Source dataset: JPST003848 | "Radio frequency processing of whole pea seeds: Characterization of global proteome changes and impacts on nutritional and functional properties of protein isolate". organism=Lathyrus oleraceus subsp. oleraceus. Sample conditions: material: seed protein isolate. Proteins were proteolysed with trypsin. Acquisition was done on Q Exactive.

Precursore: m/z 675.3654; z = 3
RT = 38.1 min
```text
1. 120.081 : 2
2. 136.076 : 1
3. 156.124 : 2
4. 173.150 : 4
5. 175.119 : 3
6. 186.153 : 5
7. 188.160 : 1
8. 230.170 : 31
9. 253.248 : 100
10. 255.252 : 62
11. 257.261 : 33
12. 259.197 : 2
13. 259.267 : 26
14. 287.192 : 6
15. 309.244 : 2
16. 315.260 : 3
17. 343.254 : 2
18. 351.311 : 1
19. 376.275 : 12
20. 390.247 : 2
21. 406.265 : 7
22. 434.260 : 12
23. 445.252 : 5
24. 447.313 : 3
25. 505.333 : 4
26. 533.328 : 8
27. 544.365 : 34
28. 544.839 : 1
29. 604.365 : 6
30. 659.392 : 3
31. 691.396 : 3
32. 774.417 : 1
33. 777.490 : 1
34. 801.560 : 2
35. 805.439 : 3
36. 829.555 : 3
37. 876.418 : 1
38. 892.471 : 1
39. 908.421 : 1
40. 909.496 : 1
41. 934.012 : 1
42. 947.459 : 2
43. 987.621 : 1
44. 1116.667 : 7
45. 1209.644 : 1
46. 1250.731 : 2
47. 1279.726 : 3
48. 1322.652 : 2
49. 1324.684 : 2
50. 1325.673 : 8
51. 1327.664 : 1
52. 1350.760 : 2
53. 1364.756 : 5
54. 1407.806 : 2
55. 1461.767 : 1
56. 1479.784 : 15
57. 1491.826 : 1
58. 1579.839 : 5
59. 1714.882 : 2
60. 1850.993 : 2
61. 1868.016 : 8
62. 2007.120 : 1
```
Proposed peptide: [TMT6plex]-IK[TMT6plex]EASEYANDAAQR (prob. 90%)
Monoisotopic mass: 2023.0740 Da | Precursor error: +0.2 ppm | Share of listed intensity explained: 14% | Bond coverage: 8 of 13 | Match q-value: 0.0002 | Organism: Pisum sativum | Order taken from the database: K2-E3, A4-S5, N9-D10, A11-Q13
Peak assignments: y1 175.12, y4 445.25, y8 908.42, b1 343.25, b3 829.56, b5 987.62, b6 1116.67, b7 1279.73, b8 1350.76, b10 1579.84, a1 315.26, a3 801.56, immonium Y 136.08, intact tag 230.17
Probably co-isolated: [TMT6plex]-GFVASNSK[TMT6plex]DDPAK[TMT6plex], 3+, precursor 675.05. Ions: y1 376.28, b2 434.26, y2 447.31, b3 533.33, y3 544.37, b4 604.37, y4 659.39, b5 691.40, y5 774.42, b6 805.44, b7 892.47, b9 1364.76, b10 1479.78